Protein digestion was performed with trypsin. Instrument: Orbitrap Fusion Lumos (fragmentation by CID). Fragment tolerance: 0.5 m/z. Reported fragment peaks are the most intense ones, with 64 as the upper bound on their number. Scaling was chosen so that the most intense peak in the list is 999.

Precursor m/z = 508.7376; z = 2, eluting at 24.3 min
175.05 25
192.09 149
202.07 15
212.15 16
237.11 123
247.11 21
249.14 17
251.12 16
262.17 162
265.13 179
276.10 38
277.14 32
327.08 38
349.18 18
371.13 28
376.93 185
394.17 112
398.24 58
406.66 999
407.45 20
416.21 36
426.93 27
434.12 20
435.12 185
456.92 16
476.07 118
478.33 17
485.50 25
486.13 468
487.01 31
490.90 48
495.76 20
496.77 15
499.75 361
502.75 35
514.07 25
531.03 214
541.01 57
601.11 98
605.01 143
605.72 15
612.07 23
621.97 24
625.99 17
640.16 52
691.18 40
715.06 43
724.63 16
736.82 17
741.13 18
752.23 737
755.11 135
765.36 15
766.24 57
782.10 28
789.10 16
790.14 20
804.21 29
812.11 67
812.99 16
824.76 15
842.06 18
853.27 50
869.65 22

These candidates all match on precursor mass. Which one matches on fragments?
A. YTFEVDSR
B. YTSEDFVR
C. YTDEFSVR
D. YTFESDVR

Option A. Matched b and y fragment ions: 13 for A, 7 for B, 7 for C and 10 for D.

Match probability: 99%
Interpreted peaks: y1 (175.05), a2 (237.11), b2-H2O (247.11), y2 (262.17), b2 (265.13), y3 (376.93), b3-H2O (394.17), y4 (476.07), prec-H2O++ (499.75), b4 (541.01), y5 (605.01), b5 (640.16), y6 (752.23), b6 (755.11), y7 (853.27)